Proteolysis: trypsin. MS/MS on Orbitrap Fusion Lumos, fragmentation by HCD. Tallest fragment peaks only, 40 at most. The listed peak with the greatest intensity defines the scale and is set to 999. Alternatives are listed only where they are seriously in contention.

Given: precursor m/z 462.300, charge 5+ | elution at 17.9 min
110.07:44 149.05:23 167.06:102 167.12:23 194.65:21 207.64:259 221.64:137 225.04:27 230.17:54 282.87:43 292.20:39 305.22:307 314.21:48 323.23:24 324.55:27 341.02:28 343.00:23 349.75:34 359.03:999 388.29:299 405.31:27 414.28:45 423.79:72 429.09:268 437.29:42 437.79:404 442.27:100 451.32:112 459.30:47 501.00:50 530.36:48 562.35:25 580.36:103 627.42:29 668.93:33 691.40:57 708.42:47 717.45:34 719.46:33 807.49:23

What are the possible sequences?
1) [TMTpro]-HK[TMTpro]PPK[TMTpro]VQEK[TMTpro]: high, 99%

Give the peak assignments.
y1 +K[TMTpro] (451.32); y2 +E (580.36); y3 +Q (708.42); y4 +V (807.49); y6²⁺ +PK[TMTpro] (668.93); y7²⁺ +P (717.45); b1 +[TMTpro]-H (442.27); b1²⁺ (221.64); b2²⁺ +K[TMTpro] (437.79); b2³⁺ (292.20); b3³⁺ +P (324.55); b5³⁺ +PK[TMTpro] (501.00); y2-H2O (562.35); y3-NH3 (691.40); a1 (414.28); internal K[TMTpro]PP (627.42); imm(H) (110.07); whole tag (305.22)

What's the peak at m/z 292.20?
m/z 292.20 is labelled b2³⁺, which refers to the first 2 residues (HK), charge 3+.